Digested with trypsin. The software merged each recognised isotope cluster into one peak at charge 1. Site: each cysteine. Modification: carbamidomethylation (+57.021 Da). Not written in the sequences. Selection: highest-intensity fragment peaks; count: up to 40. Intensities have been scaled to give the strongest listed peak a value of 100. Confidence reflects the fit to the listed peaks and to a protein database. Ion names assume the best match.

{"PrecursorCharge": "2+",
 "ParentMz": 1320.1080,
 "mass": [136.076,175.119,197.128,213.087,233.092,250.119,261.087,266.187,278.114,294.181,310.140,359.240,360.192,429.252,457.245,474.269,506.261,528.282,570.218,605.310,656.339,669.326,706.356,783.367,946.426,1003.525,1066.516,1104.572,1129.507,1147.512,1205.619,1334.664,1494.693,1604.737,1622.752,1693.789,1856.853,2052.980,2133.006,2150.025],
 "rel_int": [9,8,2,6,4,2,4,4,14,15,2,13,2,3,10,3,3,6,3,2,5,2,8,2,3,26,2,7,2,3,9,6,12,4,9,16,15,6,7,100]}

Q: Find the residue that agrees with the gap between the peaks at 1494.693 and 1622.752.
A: They sit 128.059 apart, and that matches glutamine (Q) (residue mass 128.059).

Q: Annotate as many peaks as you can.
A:
136.076 → immonium Y
175.119 → y1
197.128 → PV internal
213.087 → PD internal
250.119 → a2
261.087 → b2-17
278.114 → b2
294.181 → PPV internal
310.140 → PDP internal
359.240 → y3
360.192 → PVY internal
457.245 → y4-17
474.269 → y4
506.261 → PDPPV internal
528.282 → PPVYA internal
570.218 → b5-17
605.310 → y5
656.339 → PPVYAQ internal
669.326 → PDPPVY internal
706.356 → y6
783.367 → b7
946.426 → b8
1003.525 → y9
1066.516 → y19-18^2
1104.572 → y10
1205.619 → y11
1334.664 → y12
1494.693 → y13
1604.737 → y14-18
1622.752 → y14
1693.789 → y15
1856.853 → y16
2052.980 → y18
2133.006 → y19-17
2150.025 → y19

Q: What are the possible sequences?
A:
1. YNPDPPVYAQCETTPSITMDAIR, firm

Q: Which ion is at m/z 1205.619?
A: m/z: 1205.619 | Ion: y11 | Description: the last 11 residues (TTPSITMDAIR), charge 1+

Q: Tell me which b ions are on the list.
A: b2, b7 and b8.